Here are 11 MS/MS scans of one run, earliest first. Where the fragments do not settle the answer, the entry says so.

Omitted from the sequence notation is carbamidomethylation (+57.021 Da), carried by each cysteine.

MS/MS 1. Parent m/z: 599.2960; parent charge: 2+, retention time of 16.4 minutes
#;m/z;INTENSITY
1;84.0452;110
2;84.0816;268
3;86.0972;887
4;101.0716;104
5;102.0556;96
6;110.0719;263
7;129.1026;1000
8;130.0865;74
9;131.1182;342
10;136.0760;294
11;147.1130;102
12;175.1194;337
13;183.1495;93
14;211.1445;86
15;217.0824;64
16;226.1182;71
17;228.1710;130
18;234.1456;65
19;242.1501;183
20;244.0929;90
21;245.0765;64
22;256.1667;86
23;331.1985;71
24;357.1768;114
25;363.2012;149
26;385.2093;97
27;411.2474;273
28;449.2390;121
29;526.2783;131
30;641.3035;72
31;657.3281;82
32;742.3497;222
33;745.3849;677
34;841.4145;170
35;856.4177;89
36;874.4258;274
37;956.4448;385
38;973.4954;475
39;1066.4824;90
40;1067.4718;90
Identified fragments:
y1	175.1194
y3	411.2474
y4	526.2783
y5	641.3035
y6	742.3497
y7	841.4145
y8	956.4448
b2	242.1501
b3	357.1768
y9-NH3	1067.4718
immonium Q-NH3	84.0452
immonium L/I	86.0972
immonium Q	101.0716
immonium H	110.0719
Likeliest peptide: LQDVTDDHVR (0.99)
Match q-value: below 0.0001; Order not fixed by the main ion series: L1-Q2, H8-V9

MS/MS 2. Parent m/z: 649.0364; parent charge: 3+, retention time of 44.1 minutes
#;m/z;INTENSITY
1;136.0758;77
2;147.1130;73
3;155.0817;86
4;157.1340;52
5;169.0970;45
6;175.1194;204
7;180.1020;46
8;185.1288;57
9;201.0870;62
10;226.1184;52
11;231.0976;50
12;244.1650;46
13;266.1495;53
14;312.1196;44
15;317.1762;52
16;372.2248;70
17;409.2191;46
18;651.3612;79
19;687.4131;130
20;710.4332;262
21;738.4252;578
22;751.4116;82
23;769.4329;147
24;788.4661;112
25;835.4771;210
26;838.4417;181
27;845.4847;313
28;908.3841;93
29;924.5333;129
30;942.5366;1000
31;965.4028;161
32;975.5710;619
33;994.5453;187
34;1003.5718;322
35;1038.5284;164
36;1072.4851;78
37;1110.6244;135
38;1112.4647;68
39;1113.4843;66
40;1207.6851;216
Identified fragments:
y1	175.1194
y6	687.4131
y7	788.4661
y8	845.4847
y9	942.5366
y11	1110.6244
y12	1207.6851
b7	738.4252
b8	835.4771
b10	1003.5718
y3-NH3	372.2248
y9-H2O	924.5333
a7	710.4332
a10	975.5710
internal PG	155.0817
internal PA	169.0970
internal APG	226.1184
internal APP	266.1495
Likeliest peptide: LQTRPAAPPAPGTGQLTLR (0.90)
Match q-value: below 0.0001; Order not fixed by the main ion series: L1-A7, P9-A10, G14-L18

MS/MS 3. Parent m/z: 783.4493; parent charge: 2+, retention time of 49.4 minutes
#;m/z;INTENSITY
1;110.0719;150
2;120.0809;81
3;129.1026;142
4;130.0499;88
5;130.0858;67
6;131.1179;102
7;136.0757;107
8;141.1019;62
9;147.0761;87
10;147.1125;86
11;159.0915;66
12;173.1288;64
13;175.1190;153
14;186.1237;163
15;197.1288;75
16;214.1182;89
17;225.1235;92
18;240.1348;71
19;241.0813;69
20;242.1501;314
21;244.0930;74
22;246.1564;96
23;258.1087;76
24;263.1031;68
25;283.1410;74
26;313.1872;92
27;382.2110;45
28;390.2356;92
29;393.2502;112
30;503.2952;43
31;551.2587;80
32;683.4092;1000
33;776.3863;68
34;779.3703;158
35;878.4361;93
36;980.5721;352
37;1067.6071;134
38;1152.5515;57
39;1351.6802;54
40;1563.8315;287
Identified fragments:
y1	147.1125
y4	390.2356
y7	683.4092
y10	980.5721
y11	1067.6071
b2	242.1501
b3	313.1872
y1-H2O	129.1026
y1-NH3	130.0858
y2-H2O	186.1237
b2-NH3	225.1235
b4-H2O	382.2110
internal PV	197.1288
internal PPVV	393.2502
Likeliest peptide: LQASVSPVTPPVVSGK (0.90)
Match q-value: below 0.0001; Order not fixed by the main ion series: L1-Q2, S4-V5, P7-T9, P10-V12, V13-G15

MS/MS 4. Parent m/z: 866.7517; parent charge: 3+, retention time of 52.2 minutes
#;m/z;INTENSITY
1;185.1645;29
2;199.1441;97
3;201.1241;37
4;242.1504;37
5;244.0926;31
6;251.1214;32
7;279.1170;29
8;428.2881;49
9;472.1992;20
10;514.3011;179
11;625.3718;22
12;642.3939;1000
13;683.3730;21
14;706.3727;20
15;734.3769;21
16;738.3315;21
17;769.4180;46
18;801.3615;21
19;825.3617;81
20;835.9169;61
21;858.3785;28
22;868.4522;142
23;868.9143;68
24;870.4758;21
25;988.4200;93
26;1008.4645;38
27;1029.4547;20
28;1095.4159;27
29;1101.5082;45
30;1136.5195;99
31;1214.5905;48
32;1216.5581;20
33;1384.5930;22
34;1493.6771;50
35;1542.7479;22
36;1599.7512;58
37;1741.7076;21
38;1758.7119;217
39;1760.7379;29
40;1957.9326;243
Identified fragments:
y5	642.3939
y14	1599.7512
y15++	868.9143
b2	199.1441
y5-NH3	625.3718
y7-H2O	868.4522
internal SL	201.1241
Likeliest peptide: VVSSNFIDHGPDDESLEDPRLEK (0.60)
Apparently also in the isolation window: ASLNGADIYSGCCTLK, charge 2, m/z 865.40; its peaks: y6 738.3315, y7 825.3617, y8 988.4200, y9 1101.5082

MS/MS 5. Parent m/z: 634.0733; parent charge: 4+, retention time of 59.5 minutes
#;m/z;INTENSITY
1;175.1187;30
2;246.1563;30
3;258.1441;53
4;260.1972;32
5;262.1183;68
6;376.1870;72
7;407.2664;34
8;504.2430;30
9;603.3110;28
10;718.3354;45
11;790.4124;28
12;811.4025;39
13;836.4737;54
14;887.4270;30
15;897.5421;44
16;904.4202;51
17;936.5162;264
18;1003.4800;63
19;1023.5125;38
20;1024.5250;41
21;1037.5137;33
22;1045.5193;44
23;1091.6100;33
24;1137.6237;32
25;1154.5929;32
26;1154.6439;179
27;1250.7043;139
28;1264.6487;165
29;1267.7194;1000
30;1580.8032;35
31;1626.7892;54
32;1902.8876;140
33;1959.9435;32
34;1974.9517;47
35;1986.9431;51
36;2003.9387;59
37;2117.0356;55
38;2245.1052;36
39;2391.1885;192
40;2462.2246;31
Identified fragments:
y14	1580.8032
y21	2391.1885
y22	2462.2246
y2-NH3	258.1441
y16-NH3++	904.4202
Likeliest peptide: AAALRPEEDGAFRPSEAFETLQK (0.60)

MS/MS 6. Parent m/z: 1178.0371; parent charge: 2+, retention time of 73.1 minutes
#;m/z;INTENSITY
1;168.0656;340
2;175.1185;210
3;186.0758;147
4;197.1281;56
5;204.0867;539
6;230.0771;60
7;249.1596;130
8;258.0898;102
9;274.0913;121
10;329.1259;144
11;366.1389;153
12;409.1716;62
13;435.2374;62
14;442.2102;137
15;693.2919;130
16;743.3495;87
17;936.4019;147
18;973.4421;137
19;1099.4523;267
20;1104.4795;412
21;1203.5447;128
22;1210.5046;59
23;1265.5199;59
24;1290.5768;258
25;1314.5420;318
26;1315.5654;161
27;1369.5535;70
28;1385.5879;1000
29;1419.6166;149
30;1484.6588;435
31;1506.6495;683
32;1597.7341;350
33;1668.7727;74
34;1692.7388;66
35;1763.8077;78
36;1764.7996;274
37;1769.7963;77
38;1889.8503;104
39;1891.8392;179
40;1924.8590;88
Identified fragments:
y1	175.1185
y3	435.2374
y8	973.4421
y9	1104.4795
y10	1203.5447
y11	1290.5768
y12	1419.6166
y13	1506.6495
y14	1692.7388
a2	249.1596
Likeliest peptide: LYTSPTWSESVMSSSYNPYR (0.90)
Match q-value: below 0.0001; Order not fixed by the main ion series: L1-T6, S13-N17, P18-Y19
Apparently also in the isolation window: LTESPCALVASQYGWSGNMER, charge 2, m/z 1178.54; its peaks: y8 936.4019, y12 1385.5879, y13 1484.6588, y14 1597.7341, y15 1668.7727

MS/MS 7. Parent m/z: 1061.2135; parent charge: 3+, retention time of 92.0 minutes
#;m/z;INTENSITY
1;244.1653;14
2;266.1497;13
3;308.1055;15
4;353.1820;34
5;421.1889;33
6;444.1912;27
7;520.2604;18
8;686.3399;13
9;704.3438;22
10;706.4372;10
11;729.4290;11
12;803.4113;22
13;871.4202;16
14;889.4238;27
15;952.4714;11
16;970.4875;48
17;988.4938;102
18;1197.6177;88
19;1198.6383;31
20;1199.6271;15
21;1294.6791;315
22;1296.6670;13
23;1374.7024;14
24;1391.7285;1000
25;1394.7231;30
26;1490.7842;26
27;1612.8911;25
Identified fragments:
y7	729.4290
y11	1197.6177
y12	1294.6791
y13	1391.7285
y14	1490.7842
b10	889.4238
b11	988.4938
y13-NH3	1374.7024
b10-H2O	871.4202
b11-H2O	970.4875
internal CF	308.1055
internal CFL	421.1889
internal PSVC	444.1912
internal VCFL	520.2604
internal PSVCFL	704.3438
Likeliest peptide: VLSSSGSEAAVPSVCFLVPPPNQEALEAVAR (0.60)

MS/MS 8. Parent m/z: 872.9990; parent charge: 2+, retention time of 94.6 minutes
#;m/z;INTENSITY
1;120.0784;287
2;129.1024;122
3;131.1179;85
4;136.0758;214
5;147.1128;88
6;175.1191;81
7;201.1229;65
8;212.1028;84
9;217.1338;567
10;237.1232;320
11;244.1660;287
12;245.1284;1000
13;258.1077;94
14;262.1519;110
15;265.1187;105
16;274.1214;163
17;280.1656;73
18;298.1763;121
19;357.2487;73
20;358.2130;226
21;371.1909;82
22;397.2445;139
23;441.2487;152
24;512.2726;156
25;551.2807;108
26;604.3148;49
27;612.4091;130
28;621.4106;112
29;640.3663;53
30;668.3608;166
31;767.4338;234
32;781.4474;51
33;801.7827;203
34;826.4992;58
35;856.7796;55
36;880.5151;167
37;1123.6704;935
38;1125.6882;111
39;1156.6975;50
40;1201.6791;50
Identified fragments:
y1	147.1128
y2	244.1660
y3	357.2487
y6	612.4091
y8	826.4992
y11	1123.6704
b2	265.1187
y1-H2O	129.1024
b5-H2O	604.3148
a2	237.1232
internal PTV-H2O	280.1656
internal PTV	298.1763
internal PFL	358.2130
internal VVDG	371.1909
internal PTVV	397.2445
internal PTVVD	512.2726
immonium F	120.0784
immonium Y	136.0758
Likeliest peptide: TYPFLPTVVDGVVLPK (0.90)
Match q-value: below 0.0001; Order not fixed by the main ion series: T1-Y2, P3-L5, P6-V8, V9-D10, G11-V13

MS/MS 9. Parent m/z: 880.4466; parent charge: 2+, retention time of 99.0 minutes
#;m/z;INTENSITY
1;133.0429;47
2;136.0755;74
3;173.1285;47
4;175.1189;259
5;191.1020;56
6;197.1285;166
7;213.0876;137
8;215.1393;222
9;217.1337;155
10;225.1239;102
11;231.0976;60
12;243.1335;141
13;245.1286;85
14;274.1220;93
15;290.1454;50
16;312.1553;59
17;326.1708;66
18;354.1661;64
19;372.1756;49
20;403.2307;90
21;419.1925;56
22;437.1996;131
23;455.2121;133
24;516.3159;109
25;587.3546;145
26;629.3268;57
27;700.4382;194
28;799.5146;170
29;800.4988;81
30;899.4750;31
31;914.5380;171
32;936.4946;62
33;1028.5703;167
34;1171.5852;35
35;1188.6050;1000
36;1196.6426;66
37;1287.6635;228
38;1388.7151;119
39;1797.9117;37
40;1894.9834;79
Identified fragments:
y1	175.1189
y2	290.1454
y3	403.2307
y4	516.3159
y5	587.3546
y6	700.4382
y7	799.5146
y8	914.5380
y9	1028.5703
y10	1188.6050
y11	1287.6635
y12	1388.7151
b2	243.1335
b3	372.1756
y10-NH3	1171.5852
b2-H2O	225.1239
b3-H2O	354.1661
b4-H2O	455.2121
a2	215.1393
internal ET-H2O	213.0876
internal ET	231.0976
immonium C(cam)	133.0429
Likeliest peptide: ELETVCNDVLALLDR (0.99)
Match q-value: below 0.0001; Species: Ovis aries; Order not fixed by the main ion series: E1-L2

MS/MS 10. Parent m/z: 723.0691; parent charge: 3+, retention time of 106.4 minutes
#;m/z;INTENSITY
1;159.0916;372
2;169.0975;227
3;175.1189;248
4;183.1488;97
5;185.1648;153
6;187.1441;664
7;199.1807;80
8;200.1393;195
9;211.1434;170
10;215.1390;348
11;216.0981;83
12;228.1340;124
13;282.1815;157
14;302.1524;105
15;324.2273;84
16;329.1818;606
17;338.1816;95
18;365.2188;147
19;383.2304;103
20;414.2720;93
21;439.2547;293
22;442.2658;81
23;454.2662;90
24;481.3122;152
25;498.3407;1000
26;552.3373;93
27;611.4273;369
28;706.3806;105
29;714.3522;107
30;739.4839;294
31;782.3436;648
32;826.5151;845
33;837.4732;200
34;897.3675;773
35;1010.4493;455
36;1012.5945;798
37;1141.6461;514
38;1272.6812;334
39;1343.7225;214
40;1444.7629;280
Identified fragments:
y1	175.1189
y4	498.3407
y5	611.4273
y6	739.4839
y7	826.5151
y8	1012.5945
y9	1141.6461
y10	1272.6812
y11	1343.7225
y12	1444.7629
b2	215.1390
b3	329.1818
b4	442.2658
y4-NH3	481.3122
a2	187.1441
a4	414.2720
internal PA	169.0975
internal IP-CO	183.1488
internal IN-CO	200.1393
internal IP	211.1434
internal SQ	216.0981
internal IN	228.1340
internal IPA	282.1815
internal LPL	324.2273
internal PALT	383.2304
internal PALTA	454.2662
immonium W	159.0916
Likeliest peptide: TINIPALTAMEWSQLPLLR (0.99)
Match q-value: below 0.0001; Order not fixed by the main ion series: T1-I2, P5-L7, P16-L18

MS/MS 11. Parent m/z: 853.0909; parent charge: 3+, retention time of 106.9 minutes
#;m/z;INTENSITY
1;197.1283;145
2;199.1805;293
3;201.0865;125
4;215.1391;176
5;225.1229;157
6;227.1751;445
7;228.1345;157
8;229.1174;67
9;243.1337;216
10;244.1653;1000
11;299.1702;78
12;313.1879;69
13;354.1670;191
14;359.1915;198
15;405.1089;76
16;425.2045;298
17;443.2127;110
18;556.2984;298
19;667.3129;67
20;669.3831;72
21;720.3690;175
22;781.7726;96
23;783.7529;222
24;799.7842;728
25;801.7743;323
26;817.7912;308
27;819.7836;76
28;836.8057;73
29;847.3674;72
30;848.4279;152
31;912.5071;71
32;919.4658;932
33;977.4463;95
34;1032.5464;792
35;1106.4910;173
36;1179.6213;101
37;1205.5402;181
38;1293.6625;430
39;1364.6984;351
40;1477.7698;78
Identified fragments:
y2	244.1653
y3	359.1915
y8	977.4463
y9	1106.4910
y10	1205.5402
b2	243.1337
b4	443.2127
b5	556.2984
b6	669.3831
b2-H2O	225.1229
b3-H2O	354.1670
b4-H2O	425.2045
a2	215.1391
internal NVV	313.1879
internal EDC	405.1089
Likeliest peptide: ELEALIQNLDNVVEDCMLVDPK (0.90)
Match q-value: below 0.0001; Order not fixed by the main ion series: E1-L2, E3-A4, Q7-V12, D15-V19, P21-K22
Apparently also in the isolation window: ILLANFLAQTEALMR, charge 2, m/z 852.48; its peaks: b2 227.1751, y6 720.3690, y7 848.4279, y8 919.4658, y9 1032.5464, y10 1179.6213, y11 1293.6625, y12 1364.6984

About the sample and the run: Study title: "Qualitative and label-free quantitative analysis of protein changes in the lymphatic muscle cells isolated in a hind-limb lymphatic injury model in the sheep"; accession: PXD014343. The sample was taken from Ovis aries. Experimental condition: material: primary lymphatic muscle cells (cultured); medium: DMEM high glucose with 10% fetal bovine serum; pooling: cells pooled from three sheep by leg of origin. Proteins were digested with trypsin. The measurements were made on Q Exactive.